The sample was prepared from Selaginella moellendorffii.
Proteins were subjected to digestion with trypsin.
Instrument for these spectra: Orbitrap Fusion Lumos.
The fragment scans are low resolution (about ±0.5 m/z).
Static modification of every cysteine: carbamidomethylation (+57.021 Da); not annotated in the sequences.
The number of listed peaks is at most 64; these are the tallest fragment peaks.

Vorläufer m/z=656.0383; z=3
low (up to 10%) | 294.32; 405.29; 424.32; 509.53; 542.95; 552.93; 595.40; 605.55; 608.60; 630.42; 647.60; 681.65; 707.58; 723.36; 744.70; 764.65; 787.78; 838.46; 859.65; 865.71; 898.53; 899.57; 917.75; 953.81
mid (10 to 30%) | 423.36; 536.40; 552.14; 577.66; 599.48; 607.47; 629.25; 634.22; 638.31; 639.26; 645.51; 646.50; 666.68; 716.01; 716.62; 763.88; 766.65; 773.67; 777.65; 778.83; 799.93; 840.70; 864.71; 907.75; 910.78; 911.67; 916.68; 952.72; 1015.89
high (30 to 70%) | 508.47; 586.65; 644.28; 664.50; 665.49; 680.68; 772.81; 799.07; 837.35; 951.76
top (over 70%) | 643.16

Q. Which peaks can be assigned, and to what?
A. y2 = 294.32 | y3 = 423.36 | y4 = 536.40 | y5 = 607.47 | y6 = 664.50 | y7 = 777.65 | y8 = 864.71 | y9 = 951.76 | b7 = 744.70 | b8 = 859.65 | b9 = 916.68 | b10²⁺ = 508.47 | b11²⁺ = 552.14 | b12²⁺ = 595.40 | b14²⁺ = 680.68 | b15²⁺ = 716.01 | b16²⁺ = 772.81 | b17²⁺ = 837.35 | b18²⁺ = 910.78 | y3-H2O = 405.29 | b11-H2O²⁺ = 542.95 | b12-H2O²⁺ = 586.65 | b13-H2O²⁺ = 643.16 | y3 13C = 424.32 | y5 13C = 608.60 | y6 13C = 665.49 | y7 13C = 778.83 | y8 13C = 865.71 | b9 13C = 917.75 | y9 13C = 952.72

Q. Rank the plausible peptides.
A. {"HPALLLVDGVSSIGAIEFK": 0.99}

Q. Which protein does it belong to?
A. alanine--glyoxylate transaminase (SELMODRAFT_228964, D8SK20), residues 168 to 186 (shared; other genes: 1).

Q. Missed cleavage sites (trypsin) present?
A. No, none.

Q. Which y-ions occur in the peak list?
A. y2, y3, y4, y5, y6, y7, y8 and y9.